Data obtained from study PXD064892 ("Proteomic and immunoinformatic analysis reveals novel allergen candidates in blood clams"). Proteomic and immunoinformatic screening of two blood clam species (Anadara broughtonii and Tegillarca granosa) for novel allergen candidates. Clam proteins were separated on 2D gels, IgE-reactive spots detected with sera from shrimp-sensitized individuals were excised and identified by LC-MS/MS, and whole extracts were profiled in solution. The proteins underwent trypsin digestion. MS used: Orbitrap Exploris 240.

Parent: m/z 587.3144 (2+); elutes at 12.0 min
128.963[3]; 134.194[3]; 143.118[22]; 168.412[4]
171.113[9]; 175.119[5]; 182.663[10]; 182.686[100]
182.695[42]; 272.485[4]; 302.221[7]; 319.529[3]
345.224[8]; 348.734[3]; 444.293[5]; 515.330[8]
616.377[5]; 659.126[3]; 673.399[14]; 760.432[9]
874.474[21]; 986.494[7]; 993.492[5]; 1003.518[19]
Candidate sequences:
  AVENSGTAVGIR (99%)
Elemental formula: C48H84N16O18
Monoisotopic mass: 1172.6149 Da
Mass error: -0.6 ppm
Backbone bonds with an ion: 9 of 11
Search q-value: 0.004
Residues the ladder does not order: A1-V2, G10-I11
Fragment matches: 175.119 = y1; 345.224 = y3; 444.293 = y4; 515.330 = y5; 616.377 = y6; 673.399 = y7; 760.432 = y8; 874.474 = y9; 1003.518 = y10; 171.113 = b2; 986.494 = y10-NH3; 143.118 = a2